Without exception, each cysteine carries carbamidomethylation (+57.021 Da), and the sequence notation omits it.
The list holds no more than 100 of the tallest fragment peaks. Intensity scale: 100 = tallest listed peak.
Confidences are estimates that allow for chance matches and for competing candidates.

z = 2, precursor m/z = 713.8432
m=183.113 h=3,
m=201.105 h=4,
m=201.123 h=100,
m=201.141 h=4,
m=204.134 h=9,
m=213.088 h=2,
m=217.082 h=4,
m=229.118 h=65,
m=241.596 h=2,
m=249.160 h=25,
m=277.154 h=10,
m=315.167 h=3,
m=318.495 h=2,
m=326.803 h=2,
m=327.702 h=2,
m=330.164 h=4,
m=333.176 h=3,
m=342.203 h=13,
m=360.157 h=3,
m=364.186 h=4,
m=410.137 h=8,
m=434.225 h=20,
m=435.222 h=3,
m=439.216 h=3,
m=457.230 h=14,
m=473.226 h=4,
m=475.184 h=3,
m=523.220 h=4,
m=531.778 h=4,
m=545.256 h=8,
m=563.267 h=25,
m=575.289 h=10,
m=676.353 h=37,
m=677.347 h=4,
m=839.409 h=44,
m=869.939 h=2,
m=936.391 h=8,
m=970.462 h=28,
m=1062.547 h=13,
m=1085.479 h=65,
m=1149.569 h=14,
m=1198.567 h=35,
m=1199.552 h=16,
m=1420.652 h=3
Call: DLLN[+0.9840]MYIETEGK
ID confidence: 0.99
Alternatives: none found
Mods: deamidation on N4
Monoisotopic mass: 1425.6697 Da
Error: +1.5 ppm
Explained intensity: 83%
Source protein: Heat shock protein 105 kDa (HSPH1, Q92598)
Organism: Homo sapiens
Order taken from the database: D1-L2, G11-K12
Explained peaks: y2 204.13 | y3 333.18 | y4 434.23 | y5 563.27 | y6 676.35 | y7 839.41 | y8 970.46 | y9 1085.48 | y10 1198.57 | b2 229.12 | b3 342.20 | b4 457.23 | y3-H2O 315.17 | y5-H2O 545.26 | y6-NH3^2 330.16 | b4-H2O 439.22 | a2 201.12 | internal YI-CO 249.16 | internal YI 277.15 | internal LN[+0.9840]M 360.16 | internal N[+0.9840]MY 410.14 | internal IETE 473.23 | internal LN[+0.9840]MY 523.22

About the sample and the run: The sample analysed here came from Homo sapiens. The proteins were cleaved with trypsin. Method used for fragmentation: HCD.